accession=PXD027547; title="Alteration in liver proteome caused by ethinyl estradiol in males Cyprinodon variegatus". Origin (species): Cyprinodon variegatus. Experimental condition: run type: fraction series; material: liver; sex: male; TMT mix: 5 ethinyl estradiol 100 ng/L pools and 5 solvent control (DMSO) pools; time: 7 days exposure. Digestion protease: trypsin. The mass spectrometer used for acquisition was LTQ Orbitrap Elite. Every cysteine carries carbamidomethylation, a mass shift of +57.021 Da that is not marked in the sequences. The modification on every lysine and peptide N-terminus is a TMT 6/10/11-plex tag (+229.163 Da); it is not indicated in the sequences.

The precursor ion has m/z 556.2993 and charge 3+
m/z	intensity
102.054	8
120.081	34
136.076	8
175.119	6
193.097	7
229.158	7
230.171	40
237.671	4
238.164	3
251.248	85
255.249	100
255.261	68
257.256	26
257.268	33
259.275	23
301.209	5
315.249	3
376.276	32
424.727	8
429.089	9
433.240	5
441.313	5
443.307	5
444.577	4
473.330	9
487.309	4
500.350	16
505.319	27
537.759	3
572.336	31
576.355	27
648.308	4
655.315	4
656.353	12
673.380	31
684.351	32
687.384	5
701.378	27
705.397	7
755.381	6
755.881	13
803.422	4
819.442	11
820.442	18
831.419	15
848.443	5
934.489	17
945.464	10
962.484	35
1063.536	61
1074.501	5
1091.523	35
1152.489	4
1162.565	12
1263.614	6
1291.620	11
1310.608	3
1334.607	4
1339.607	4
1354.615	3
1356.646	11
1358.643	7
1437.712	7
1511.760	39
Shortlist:
#1 ARDEFNEAEK: 99%
Modified residues: only the fixed ones | Elemental formula: C66[13C]8H117N17[15N]2O24 | Error: +2.0 ppm | Intensity explained: 49% | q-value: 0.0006 | Source protein: Glucosidase 2 subunit beta (A0A3Q2E7R0) | Residues: 379-388 | Protein's organism: Cyprinodon variegatus | Residues the ladder does not order: none
Annotated peaks: 102.054 -> imm(E) | 120.081 -> imm(F) | 229.158 -> b2++ | 230.171 -> cleaved tag | 301.209 -> b1 | 376.276 -> y1 | 424.727 -> b5++ | 487.309 -> y2-H2O | 505.319 -> y2 | 537.759 -> b7-NH3++ | 572.336 -> b3 | 576.355 -> y3 | 673.380 -> a4 | 684.351 -> b4-NH3 | 687.384 -> y4-H2O | 701.378 -> b4 | 705.397 -> y4 | 819.442 -> y5 | 831.419 -> b5-NH3 | 848.443 -> b5 | 934.489 -> a6 | 945.464 -> b6-NH3 | 962.484 -> b6 | 1063.536 -> a7 | 1074.501 -> b7-NH3 | 1091.523 -> b7 | 1162.565 -> b8 | 1263.614 -> a9 | 1291.620 -> b9